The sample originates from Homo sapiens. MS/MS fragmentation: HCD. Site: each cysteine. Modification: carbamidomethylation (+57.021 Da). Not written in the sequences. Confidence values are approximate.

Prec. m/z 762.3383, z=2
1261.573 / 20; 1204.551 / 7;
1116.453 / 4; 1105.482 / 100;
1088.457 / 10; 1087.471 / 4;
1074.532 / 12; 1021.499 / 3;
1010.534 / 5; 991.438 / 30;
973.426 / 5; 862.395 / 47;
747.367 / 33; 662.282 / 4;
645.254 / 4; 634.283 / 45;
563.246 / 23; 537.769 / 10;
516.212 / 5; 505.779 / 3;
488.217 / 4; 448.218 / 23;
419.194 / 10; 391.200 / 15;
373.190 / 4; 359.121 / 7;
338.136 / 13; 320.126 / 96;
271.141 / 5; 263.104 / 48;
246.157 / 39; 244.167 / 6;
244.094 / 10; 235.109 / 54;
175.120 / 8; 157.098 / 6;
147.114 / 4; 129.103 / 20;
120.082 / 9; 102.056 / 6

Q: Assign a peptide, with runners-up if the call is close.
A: DFGVNEDLADSDAR
Confidence: 99%

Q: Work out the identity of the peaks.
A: 175.12 -> y1; 246.16 -> y2; 448.22 -> y4; 563.25 -> y5; 634.28 -> y6; 747.37 -> y7; 862.40 -> y8; 991.44 -> y9; 1105.48 -> y10; 1204.55 -> y11; 1261.57 -> y12; 263.10 -> b2; 320.13 -> b3; 419.19 -> b4; 662.28 -> b6; 973.43 -> y9-H2O; 1087.47 -> y10-H2O; 1088.46 -> y10-NH3; 516.21 -> b5-NH3; 645.25 -> b6-NH3; 235.11 -> a2; 391.20 -> a4; 129.10 -> internal GV-CO; 157.10 -> internal GV; 244.09 -> internal NE; 271.14 -> internal GVN; 359.12 -> internal NED; 102.06 -> immonium E; 120.08 -> immonium F

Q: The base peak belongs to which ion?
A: Ion y10 is the peak at m/z 1105.482: the last 10 residues (NEDLADSDAR), charge 1+.

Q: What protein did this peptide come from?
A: Annexin A1 (ANXA1, P04083), residues 191 to 204.

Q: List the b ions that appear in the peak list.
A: b2, b3, b4 and b6.